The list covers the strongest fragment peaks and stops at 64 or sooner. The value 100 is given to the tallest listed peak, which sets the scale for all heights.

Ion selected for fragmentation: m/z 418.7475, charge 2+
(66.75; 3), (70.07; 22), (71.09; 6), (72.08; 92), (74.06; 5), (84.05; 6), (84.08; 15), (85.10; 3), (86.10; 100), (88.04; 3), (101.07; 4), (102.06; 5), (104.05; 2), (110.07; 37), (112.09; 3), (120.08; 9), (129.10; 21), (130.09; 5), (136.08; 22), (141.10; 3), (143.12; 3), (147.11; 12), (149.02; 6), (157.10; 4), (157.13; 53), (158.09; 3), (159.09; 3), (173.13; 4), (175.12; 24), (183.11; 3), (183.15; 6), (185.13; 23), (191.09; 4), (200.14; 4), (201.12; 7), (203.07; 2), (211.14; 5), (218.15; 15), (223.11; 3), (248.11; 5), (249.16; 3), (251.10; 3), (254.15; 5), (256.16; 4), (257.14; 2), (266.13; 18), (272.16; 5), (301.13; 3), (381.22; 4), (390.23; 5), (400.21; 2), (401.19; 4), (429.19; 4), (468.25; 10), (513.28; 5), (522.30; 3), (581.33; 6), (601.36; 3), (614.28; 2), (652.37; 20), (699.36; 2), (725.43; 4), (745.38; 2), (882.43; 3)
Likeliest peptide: ALALSYAK (secure, 99%)
PTMs: none | Chemical formula: C39H65N9O11 | Monoisotopic mass: 835.4804 Da | Mass error: +0.1 ppm | Intensity explained: 50% | Backbone bonds with an ion: 6 of 7 | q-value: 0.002 | Protein match: Ketol-acid reductoisomerase (NADP(+)) (ilvC, A0ABY3YYL1) | Taxon: Streptomyces rimosus | Precursor neutral mass: 835.480 Da | Cleavage: one end was not made by the enzyme | Stretches of unproven order: A1-L2
Annotated peaks: [(84.08, "imm. K-NH3"), (86.10, "imm. L/I"), (129.10, "y1-H2O"), (130.09, "y1-NH3"), (136.08, "imm. Y"), (147.11, "y1"), (157.13, "a2"), (185.13, "b2"), (200.14, "y2-H2O"), (201.12, "y2-NH3"), (218.15, "y2"), (223.11, "SY-CO internal"), (251.10, "SY internal"), (254.15, "ALS-H2O internal"), (256.16, "b3"), (272.16, "ALS internal"), (381.22, "y3"), (468.25, "y4"), (581.33, "y5"), (652.37, "y6")]

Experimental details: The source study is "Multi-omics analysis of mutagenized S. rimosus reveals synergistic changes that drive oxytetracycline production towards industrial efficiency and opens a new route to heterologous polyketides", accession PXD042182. This one is from Streptomyces rimosus subsp. rimosus. Recorded for this sample: material: cells. Proteins were subjected to digestion with trypsin. Instrument | Q Exactive HF. Peaks come from MaxQuant's processed lists, in which most multiply charged fragments are given as 1+.